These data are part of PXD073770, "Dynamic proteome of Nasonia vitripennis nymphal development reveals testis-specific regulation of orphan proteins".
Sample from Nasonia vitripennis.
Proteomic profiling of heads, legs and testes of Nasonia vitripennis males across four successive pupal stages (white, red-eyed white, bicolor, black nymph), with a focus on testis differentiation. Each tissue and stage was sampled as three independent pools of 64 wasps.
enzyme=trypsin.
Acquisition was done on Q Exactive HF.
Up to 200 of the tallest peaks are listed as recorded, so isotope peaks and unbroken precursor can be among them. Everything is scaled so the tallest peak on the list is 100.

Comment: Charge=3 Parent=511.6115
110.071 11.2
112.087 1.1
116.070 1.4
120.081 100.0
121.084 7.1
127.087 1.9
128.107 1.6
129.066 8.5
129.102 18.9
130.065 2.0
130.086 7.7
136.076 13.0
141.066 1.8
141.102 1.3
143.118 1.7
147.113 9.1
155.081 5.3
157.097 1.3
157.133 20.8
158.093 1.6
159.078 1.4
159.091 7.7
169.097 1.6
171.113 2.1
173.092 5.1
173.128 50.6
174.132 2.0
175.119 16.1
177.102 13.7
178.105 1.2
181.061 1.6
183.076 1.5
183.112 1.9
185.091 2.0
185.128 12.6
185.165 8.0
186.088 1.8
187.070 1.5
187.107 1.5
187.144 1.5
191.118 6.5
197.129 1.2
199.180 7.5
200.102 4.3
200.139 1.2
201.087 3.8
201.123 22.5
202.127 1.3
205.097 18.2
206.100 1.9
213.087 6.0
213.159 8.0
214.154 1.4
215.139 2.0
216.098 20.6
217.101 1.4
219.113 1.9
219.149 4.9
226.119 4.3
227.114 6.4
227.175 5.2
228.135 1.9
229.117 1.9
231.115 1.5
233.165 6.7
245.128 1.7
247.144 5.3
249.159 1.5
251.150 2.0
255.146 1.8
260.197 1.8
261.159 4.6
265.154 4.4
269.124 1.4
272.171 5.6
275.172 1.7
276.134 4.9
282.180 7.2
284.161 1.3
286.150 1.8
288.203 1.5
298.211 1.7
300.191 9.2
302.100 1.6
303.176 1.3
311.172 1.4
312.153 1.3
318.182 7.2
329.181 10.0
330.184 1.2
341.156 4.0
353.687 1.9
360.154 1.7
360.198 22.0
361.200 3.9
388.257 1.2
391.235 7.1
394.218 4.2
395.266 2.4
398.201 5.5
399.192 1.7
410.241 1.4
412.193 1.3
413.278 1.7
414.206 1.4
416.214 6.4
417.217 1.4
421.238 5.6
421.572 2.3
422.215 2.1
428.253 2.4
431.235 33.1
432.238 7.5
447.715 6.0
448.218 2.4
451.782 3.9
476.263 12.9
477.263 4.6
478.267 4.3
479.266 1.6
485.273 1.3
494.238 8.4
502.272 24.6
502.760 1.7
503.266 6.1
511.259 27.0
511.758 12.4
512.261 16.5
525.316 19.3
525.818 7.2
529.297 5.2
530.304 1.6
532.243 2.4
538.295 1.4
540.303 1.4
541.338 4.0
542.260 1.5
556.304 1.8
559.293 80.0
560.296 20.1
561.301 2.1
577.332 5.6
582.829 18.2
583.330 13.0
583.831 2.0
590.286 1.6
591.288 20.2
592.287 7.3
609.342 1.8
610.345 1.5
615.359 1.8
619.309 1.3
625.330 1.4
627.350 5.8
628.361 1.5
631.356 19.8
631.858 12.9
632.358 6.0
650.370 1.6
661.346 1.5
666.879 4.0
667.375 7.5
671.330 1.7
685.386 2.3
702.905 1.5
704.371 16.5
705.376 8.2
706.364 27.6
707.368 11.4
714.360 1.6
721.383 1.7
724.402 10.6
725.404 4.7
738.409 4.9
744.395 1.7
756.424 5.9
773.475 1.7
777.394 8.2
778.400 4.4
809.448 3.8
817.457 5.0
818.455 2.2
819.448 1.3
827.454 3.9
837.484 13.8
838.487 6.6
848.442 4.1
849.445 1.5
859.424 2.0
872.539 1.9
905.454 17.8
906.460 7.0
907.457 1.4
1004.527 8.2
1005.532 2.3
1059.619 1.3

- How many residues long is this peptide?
  Residues: 16.

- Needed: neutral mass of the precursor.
  That works out to 1531.813 Da: (m/z − 1.00728) × 3.

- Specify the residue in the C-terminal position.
  Residue: arginine (R).

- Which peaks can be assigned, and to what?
  112.087 Imm-R-NH3, 120.081 Imm-F, 121.084 Imm-F isotope, 129.066 GA internal, 129.102 VG-CO internal, 157.097 VG internal, 158.093 y1-NH3, 173.128 a2, 174.132 a2 isotope, 175.119 y1, 177.102 FG-CO internal, 178.105 FG-CO internal isotope, 183.112 b2-H2O, 185.165 IV-CO internal, 186.088 GQ internal, 191.118 AF-CO internal, 200.102 GAA internal, 201.123 b2, 202.127 b2 isotope, 205.097 FG internal, 206.100 FG internal isotope, 213.159 IV internal, 216.098 SQ internal, 217.101 SQ internal isotope, 219.113 AF internal, 228.135 VGA internal, 276.134 AFG internal, 286.150 y2-NH3, 303.176 y2, 311.172 ISQ-H2O internal, 329.181 ISQ internal, 330.184 ISQ internal isotope, 353.687 y7++, 360.198 y3, 361.200 y3 isotope, 398.201 b4-H2O, 414.206 y4-NH3, 416.214 b4, 417.217 b4 isotope, 428.253 SQIV internal, 431.235 y4, 432.238 y4 isotope, 502.272 y5, 529.297 b5, 530.304 b5 isotope, 559.293 y6, 560.296 y6 isotope, 561.301 y6 2nd isotope, 628.361 b6, 667.375 b7-H2O, 685.386 b7, 706.364 y7, 707.368 y7 isotope, 738.409 b8-H2O, 756.424 b8, 777.394 y8, 778.400 y8 isotope, 809.448 b9-H2O, 827.454 b9, 848.442 y9, 849.445 y9 isotope, 905.454 y10, 906.460 y10 isotope, 907.457 y10 2nd isotope, 1004.527 y11, 1005.532 y11 isotope

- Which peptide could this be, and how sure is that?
  SISQIVGAAFGAAGQR - almost certain
Likely also present: AILFVSPFK [z=2] - 147.113 y1, 185.128 b2, 298.211 b3, 391.235 y3, 478.267 y4, 577.332 y5, 724.402 y6, 837.484 y7